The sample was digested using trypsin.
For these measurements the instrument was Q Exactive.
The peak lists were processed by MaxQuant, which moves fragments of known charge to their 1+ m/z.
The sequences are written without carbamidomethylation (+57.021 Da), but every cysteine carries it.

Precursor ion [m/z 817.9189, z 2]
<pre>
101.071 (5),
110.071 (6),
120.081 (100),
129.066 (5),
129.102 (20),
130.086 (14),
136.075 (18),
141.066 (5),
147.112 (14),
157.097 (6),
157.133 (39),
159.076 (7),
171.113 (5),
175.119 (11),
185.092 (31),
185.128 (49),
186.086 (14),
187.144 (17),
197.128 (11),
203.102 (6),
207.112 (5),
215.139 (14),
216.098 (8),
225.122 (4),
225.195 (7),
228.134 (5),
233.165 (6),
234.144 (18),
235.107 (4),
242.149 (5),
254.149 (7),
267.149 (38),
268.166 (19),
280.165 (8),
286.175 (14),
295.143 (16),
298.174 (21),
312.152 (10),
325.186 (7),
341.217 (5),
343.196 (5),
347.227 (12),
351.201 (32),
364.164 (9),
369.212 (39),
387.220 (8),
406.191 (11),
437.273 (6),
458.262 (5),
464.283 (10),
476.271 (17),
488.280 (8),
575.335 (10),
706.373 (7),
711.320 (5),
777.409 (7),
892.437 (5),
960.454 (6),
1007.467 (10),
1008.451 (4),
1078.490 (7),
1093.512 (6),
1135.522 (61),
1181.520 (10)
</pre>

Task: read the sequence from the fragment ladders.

Precursor at m/z 817.9189 and 2+, hence neutral mass 1633.823 Da.

y series | from C-terminus | start H2O + H+ (19.018):
y1 147.112: +128.094 = K
y2 234.144: +87.032 = S
y3 347.227: +113.083 = L/I
y4 476.271: +129.044 = E
y5 575.335: +99.064 = V
y6 706.373: +131.038 = M
y7 777.409: +71.036 = A
y8 892.437: +115.028 = D
y9 1007.467: +115.030 = D
y10 1078.490: +71.023 = A
y11 1135.522: +57.032 = G
From the final y ion to the full peptide (MH+): 499.31 = a gap of unknown composition

In the b series, reading runs from the N-terminus and begins at a proton (1.007):
b2 185.128: +184.121 = maybe A + L/I; order not shown
b3 286.175: +101.047 = T
b4 387.220: +101.045 = T

Across the two ladders, b 387.220 to the complement of y 1135.522: 113.10 = L/I

That gives <184.121>TTLGADDAMVELSK; these steps do not settle the rest. I and L are not distinguished.

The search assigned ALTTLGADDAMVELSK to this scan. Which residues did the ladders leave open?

- AL: calculated 184.121, observed 184.121
The whole peptide comes to 1633.823 Da, against 1633.823 measured.

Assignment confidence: high
Peak assignments:
129.10 → y1-H2O
130.09 → y1-NH3
147.11 → y1
157.13 → a2
185.13 → b2
234.14 → y2
242.15 → int LGA
268.17 → b3-H2O
286.18 → b3
343.20 → int TLGA
347.23 → y3
369.21 → b4-H2O
387.22 → b4
458.26 → y4-H2O
476.27 → y4
575.34 → y5
706.37 → y6
777.41 → y7
892.44 → y8
1007.47 → y9
1078.49 → y10
1135.52 → y11